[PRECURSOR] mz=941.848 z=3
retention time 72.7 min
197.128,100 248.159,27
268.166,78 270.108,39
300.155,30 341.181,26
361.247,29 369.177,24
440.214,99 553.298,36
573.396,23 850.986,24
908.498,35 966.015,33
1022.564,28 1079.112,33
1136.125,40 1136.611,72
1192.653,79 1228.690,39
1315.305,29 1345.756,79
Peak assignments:
m/z 248.159: y2
m/z 361.247: y3
m/z 573.396: y5
m/z 908.498: y8
m/z 1345.756: y12
m/z 1136.125: y21(2+)
m/z 1192.653: y22(2+)
m/z 270.108: b3
m/z 369.177: b4
m/z 440.214: b5
m/z 553.298: b6
m/z 341.181: a4
m/z 197.128: internal PV
m/z 268.166: internal PVA
m/z 300.155: internal ALD
Peptide: GDPVALDLLDDAAVLPSRPGYDLVITK 0.90
PTMs: none | Formula: C127H207N31O41 | Theoretical neutral mass: 2822.5066 Da | Backbone bonds with an ion: 9 of 26 | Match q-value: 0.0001 | From protein: Thiamine-monophosphate kinase (thiL, Q9A8J2) | Position in protein: 48-74 | Species: Caulobacter vibrioides | Measured neutral mass: 2822.522 Da

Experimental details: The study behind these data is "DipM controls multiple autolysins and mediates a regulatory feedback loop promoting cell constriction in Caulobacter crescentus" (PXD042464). The sample was sourced from Caulobacter vibrioides. Protein digestion was performed with trypsin. Mass spectrometer: Q Exactive Plus. Fragmentation method: HCD.